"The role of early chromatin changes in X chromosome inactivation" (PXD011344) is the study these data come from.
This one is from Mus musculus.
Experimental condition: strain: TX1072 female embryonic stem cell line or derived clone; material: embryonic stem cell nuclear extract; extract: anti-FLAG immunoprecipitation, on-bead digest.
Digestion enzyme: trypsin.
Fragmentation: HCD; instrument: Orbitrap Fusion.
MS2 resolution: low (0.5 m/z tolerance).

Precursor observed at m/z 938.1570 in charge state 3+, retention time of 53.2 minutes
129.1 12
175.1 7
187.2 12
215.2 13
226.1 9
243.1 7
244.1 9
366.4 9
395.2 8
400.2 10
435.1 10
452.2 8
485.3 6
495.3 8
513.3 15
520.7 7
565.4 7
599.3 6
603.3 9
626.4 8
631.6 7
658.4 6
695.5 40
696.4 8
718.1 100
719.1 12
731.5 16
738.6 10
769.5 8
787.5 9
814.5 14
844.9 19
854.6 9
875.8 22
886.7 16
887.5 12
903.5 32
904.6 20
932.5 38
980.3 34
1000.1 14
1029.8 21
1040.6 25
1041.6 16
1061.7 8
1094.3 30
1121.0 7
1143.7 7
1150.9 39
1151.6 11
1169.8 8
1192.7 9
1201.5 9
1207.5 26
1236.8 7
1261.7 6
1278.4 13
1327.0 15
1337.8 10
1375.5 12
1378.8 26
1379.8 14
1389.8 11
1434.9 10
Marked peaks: 175.1 [y1 +R], 658.4 [y6], 787.5 [y7 +E], 1061.7 [y9 +HH], 1261.7 [y11 +AE], 631.6 [y11 2+], 844.9 [y15 2+], 980.3 [y18 2+ +NGV], 1029.8 [y19 2+ +V], 1094.3 [y20 2+ +E], 1150.9 [y21 2+ +L], 1207.5 [y22 2+ +L], 400.2 [b4], 513.3 [b5 +L], 626.4 [b6 +L], 854.6 [b8 +EV], 769.5 [y7-H2O], 495.3 [b5-H2O], 129.1 [a2], 244.1 [a3], 932.5 [p-H2O 3+]
Candidate: VGDKLLEVNGVALQDAEHHEAVEALR
Conf.: 0.90
Elemental formula: C121H198N36O41
Calculated mass: 2811.4515 Da
Matched intensity: 34%
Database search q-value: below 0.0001
Protein: Protein scribble homolog (Scrib, Q80U72)
Position in protein: 762-787
Protein's organism: Mus musculus